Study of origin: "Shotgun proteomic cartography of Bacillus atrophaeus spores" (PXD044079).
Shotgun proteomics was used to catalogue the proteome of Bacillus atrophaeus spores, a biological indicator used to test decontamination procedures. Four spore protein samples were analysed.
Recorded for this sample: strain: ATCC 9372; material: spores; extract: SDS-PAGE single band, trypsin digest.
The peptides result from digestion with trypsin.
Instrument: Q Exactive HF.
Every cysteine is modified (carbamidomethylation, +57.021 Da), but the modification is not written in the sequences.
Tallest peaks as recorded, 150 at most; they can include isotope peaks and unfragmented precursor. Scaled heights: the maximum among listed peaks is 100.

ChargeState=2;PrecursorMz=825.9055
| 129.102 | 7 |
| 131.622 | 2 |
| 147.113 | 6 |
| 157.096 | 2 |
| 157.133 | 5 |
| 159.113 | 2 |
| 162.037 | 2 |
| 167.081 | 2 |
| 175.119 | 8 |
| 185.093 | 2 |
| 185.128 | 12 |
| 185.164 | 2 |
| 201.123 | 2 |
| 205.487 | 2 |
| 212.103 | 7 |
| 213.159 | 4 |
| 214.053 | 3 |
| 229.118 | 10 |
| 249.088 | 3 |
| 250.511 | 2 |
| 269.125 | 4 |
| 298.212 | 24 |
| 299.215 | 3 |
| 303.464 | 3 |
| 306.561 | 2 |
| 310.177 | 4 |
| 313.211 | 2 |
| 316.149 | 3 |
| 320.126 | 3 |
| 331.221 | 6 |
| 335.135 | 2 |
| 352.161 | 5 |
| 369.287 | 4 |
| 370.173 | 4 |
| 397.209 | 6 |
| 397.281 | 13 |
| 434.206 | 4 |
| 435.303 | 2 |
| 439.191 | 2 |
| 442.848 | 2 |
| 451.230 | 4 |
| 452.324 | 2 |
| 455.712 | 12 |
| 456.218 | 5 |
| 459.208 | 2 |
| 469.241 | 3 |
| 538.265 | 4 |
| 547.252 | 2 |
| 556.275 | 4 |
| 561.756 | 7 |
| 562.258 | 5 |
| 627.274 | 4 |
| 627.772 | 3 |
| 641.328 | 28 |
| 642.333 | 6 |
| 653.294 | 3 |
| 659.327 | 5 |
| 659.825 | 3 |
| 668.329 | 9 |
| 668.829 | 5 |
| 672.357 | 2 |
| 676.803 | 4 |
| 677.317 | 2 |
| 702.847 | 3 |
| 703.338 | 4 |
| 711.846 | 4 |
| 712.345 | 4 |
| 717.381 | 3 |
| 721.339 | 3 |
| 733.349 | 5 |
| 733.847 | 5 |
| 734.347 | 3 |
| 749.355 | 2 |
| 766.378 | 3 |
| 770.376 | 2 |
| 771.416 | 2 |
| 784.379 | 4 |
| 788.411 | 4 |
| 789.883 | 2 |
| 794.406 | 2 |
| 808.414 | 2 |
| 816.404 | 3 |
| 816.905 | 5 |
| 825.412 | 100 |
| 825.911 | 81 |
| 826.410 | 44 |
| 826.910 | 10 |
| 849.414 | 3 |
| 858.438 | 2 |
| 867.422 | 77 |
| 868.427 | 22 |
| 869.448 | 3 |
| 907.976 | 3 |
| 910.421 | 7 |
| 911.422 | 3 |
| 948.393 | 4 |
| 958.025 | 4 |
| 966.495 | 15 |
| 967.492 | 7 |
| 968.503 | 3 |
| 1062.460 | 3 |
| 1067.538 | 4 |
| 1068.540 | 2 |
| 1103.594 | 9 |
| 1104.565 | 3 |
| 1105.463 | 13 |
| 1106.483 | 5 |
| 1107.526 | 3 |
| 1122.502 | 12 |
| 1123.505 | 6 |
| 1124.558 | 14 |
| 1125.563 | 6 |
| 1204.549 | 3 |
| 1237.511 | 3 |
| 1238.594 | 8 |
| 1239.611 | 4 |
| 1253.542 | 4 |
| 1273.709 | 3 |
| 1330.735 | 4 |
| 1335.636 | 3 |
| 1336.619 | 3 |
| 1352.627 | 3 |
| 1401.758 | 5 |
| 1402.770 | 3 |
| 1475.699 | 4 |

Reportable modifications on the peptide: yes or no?
None.

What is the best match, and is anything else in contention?
IDSPNGTVPEPFSYK (very strong)

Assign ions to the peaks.
129.102: y_1-H2O, 147.113: y_1, 157.096: int SP-CO, 167.081: int SP-H2O, 185.093: int SP, 201.123: a_2, 212.103: int PN, 229.118: b_2, 269.125: int PNG, 310.177: y_2, 316.149: b_3, 370.173: int PNGT, 397.209: y_3, 469.241: int PNGTV, 641.328: y_5, 642.333: y_5+i, 659.327: y_12-H2O^2, 659.825: y_12-H2O^2+i, 668.329: y_12^2, 668.829: y_12^2+i, 702.847: y_13-H2O^2, 703.338: y_13-NH3^2, 711.846: y_13^2, 712.345: y_13^2+i, 766.378: b_8-H2O, 770.376: y_6, 784.379: b_8, 816.905: p-H2O^2, 849.414: y_7-H2O, 867.422: y_7, 868.427: y_7+i, 966.495: y_8, 967.492: y_8+i, 968.503: y_8+2i, 1067.538: y_9, 1068.540: y_9+i, 1107.526: b_11, 1124.558: y_10, 1125.563: y_10+i, 1238.594: y_11, 1335.636: y_12
Another precursor seems to contribute: TM[+15.9949]AGGITTIAGEAIAEK (2+), giving 249.088: b_2, 320.126: b_3, 547.252: b_6, 788.411: y_8, 1103.594: y_11, 1401.758: y_15